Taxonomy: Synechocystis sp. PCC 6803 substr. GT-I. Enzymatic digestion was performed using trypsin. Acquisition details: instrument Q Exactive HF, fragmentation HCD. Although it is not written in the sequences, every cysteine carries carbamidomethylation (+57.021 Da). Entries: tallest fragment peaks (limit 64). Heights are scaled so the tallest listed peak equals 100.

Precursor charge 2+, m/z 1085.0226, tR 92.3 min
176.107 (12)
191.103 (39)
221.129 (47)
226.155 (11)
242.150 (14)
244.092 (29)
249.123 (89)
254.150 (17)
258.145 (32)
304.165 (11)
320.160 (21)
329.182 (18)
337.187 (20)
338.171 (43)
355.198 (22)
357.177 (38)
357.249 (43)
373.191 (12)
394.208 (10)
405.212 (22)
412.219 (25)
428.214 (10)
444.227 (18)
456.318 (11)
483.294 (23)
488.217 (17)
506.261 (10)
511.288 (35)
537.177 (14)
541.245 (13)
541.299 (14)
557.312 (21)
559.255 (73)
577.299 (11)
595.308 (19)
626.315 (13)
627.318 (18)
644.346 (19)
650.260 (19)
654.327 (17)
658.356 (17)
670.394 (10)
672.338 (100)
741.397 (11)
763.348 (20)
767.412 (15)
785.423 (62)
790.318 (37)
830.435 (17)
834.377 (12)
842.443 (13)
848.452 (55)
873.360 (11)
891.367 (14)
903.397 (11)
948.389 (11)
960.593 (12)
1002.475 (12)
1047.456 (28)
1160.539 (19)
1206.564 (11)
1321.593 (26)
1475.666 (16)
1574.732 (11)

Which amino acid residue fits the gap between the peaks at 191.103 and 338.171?
gap=147.068; residue=phenylalanine (F); residue mass=147.068

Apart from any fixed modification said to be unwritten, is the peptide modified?
No, there is none to report.

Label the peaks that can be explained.
191.10 → y2
221.13 → int(FT-CO)
242.15 → int(AGL)
244.09 → b3
249.12 → int(FT)
254.15 → int(PGV)
258.15 → int(GVT)
304.17 → int(GVF)
320.16 → y3-H2O
329.18 → a4
338.17 → y3
355.20 → int(PGVT)
357.18 → b4
373.19 → int(AGLM)
405.21 → int(TGVF)
412.22 → int(PGVTG)
444.23 → int(LLGC)
488.22 → b5
511.29 → int(PGVTGV)
541.25 → b6-H2O
559.26 → b6
577.30 → y6-H2O
595.31 → y6
644.35 → a7
654.33 → b7-H2O
672.34 → b7
767.41 → b8-H2O
785.42 → b8
830.44 → y9-H2O
842.44 → b9
848.45 → y9
1002.48 → b10
1206.56 → b12
1321.59 → b13
1475.67 → b15
1574.73 → b16

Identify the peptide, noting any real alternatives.
DAGLMALLGCGFDPGVTGVFTA 0.99

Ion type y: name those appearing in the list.
y2, y3, y6 and y9.

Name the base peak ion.
At m/z 672.338 the ion is b7, which denotes the first 7 residues (DAGLMAL), charge 1+.

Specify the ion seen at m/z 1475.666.
At m/z 1475.666: b15, corresponding to the first 15 residues (DAGLMALLGCGFDPG), charge 1+.